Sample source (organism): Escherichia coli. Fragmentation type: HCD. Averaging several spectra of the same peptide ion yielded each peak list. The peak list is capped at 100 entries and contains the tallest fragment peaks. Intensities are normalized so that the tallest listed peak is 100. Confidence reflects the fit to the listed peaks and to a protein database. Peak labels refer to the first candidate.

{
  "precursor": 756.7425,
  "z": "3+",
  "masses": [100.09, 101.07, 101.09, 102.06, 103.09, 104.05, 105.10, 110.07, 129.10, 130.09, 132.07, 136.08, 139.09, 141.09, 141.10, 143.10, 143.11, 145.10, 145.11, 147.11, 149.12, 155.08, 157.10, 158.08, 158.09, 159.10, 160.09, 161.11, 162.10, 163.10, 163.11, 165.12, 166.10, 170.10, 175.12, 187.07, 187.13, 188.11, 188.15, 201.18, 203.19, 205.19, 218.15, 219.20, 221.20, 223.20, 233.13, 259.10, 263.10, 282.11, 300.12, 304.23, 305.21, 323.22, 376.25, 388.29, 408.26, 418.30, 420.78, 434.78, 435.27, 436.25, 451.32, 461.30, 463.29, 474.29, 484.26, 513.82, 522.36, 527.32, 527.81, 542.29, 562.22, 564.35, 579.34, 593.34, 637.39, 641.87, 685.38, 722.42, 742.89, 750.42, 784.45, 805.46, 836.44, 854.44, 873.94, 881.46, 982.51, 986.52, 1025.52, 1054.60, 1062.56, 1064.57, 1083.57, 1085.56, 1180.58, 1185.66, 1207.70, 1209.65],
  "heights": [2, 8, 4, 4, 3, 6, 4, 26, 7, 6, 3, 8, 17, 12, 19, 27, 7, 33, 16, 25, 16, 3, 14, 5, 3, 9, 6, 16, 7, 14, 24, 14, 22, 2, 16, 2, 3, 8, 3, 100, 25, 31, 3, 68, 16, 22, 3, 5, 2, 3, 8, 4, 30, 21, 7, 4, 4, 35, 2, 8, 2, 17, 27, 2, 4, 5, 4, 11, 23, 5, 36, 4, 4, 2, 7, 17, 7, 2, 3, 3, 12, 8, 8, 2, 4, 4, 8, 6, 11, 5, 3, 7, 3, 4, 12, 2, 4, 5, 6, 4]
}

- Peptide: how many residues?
  Number of residues: 12.

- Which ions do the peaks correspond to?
  Imm-E at 102.06 | Imm-M at 104.05 | cleaved tag at 305.21 | a1 at 408.26 | b2^2 at 434.78 | b1 at 436.25 | y1 at 451.32 | b3^2 at 463.29 | y2 at 522.36 | b4^2 at 527.81 | y7^2 at 542.29 | b5^2 at 593.34 | y3 at 637.39 | b6^2 at 641.87 | b7^2 at 685.38 | b8^2 at 742.89 | y4 at 784.45 | b10^2 at 873.94 | y5-18 at 881.46 | y6 at 986.52 | y7 at 1083.57 | b5 at 1185.66

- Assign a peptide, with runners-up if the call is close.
  (itraq8)-MK(itraq8)GEMPSDFDAK(itraq8) (very strong, 99%)

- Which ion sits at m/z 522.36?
  Ion: y2. m/z: 522.36. Corresponds to the last 2 residues (AK), charge 1+.

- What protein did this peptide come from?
  Transketolase 1 (tktA, P27302), residues 329 to 340.

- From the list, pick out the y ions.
  y1, y2, y3, y4, y6 and y7.